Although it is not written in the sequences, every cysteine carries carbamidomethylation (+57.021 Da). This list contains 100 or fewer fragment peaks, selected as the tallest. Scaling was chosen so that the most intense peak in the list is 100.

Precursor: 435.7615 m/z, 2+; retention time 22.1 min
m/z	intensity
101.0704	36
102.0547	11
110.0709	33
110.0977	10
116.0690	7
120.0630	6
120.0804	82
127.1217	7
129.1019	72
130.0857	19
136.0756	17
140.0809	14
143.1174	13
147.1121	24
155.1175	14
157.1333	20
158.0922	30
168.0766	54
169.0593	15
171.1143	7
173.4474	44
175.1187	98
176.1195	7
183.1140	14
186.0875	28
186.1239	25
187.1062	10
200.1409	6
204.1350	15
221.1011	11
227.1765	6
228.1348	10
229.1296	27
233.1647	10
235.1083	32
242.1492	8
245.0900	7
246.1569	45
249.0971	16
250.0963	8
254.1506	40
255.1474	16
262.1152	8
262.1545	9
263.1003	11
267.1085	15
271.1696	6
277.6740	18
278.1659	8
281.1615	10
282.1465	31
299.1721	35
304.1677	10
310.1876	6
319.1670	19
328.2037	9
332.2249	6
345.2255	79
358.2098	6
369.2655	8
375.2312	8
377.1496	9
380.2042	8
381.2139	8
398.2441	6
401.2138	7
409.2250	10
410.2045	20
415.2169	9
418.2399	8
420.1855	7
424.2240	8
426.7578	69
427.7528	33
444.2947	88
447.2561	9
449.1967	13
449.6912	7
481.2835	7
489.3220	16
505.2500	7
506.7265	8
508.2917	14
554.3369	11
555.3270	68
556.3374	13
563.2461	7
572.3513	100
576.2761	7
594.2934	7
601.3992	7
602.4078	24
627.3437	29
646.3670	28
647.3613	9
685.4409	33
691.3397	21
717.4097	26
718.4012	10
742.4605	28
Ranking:
- QGIQVVAR: high, 99%
PTMs: none | Molecular formula: C37H67N13O11 | Monoisotopic mass: 869.5083 Da | Intensity explained: 47% | Cleavages seen: 7 of 7 | Source protein: Receptor family ligand-binding protein (HMPREF0397_0475, D5RB90) | Species: Fusobacterium nucleatum | Precursor neutral mass: 869.508 Da
Ion assignments:
m/z 572.3513: y5
m/z 175.1187: y1
m/z 444.2947: y4
m/z 345.2255: y3
m/z 426.7578: precursor-H2O++
m/z 555.3270: y5-NH3
m/z 168.0766: b2-H2O
m/z 246.1569: y2
m/z 101.0704: a1
m/z 299.1721: b3
m/z 685.4409: y6
m/z 282.1465: b3-NH3
m/z 158.0922: a2
m/z 742.4605: y7
m/z 186.0875: b2
m/z 229.1296: y2-NH3
m/z 410.2045: b4-NH3
m/z 169.0593: b2-NH3
m/z 508.2917: b5-H2O
m/z 143.1174: int. GI-CO
m/z 409.2250: b4-H2O
m/z 281.1615: b3-H2O
m/z 228.1348: int. QV
m/z 328.2037: y3-NH3
m/z 278.1659: y5-NH3++
m/z 242.1492: int. IQ
m/z 171.1143: int. GI
m/z 398.2441: int. GIQV
m/z 200.1409: int. QV-CO

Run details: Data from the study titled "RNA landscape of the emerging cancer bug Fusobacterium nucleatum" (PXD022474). Sampled organism(s): Fusobacterium nucleatum subsp. nucleatum ATCC 23726. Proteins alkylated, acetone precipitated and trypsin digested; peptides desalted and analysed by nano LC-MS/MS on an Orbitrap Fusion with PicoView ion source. The sample: strain: ATCC 23726. The enzyme used for digestion was trypsin. Instrument: Orbitrap Fusion (fragmentation by HCD).